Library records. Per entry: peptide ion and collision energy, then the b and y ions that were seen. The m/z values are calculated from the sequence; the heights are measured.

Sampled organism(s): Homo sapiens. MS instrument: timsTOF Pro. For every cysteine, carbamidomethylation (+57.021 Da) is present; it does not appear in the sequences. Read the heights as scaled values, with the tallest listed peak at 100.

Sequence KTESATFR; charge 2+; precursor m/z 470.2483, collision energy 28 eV
-----
230.150 / 39 "b2"
322.187 / 50 "y2"
423.235 / 24 "y3"
446.225 / 21 "b4"
517.262 / 23 "b5"
581.304 / 25 "y5"
710.347 / 65 "y6"
811.394 / 100 "y7"
-----

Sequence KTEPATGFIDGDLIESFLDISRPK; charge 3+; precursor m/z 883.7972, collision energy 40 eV
-----
359.193 / 100 "b3"
527.282 / 87 "b5"
530.769 / 77 "b10++"
559.280 / 78 "b11++"
600.383 / 82 "y5"
616.793 / 11 "b12++"
709.406 / 83 "y12++"
715.410 / 94 "y6"
794.399 / 83 "b15++"
828.494 / 85 "y7"
832.420 / 47 "b8"
945.504 / 27 "b9"
1062.594 / 79 "y9"
1097.573 / 50 "y20++"
1125.562 / 98 "b21++"
1146.099 / 93 "y21++"
1191.637 / 36 "y10"
1345.663 / 24 "b13"
-----

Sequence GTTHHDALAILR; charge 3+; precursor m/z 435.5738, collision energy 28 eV
-----
288.203 / 33 "y2"
325.138 / 49 "b6++"
401.287 / 46 "y3"
472.324 / 100 "y4"
523.299 / 40 "y9++"
534.242 / 29 "b5"
585.408 / 77 "y5"
624.346 / 31 "y11++"
649.269 / 44 "b6"
656.445 / 24 "y6"
720.306 / 39 "b7"
771.472 / 51 "y7"
833.390 / 37 "b8"
904.427 / 48 "b9"
908.531 / 45 "y8"
-----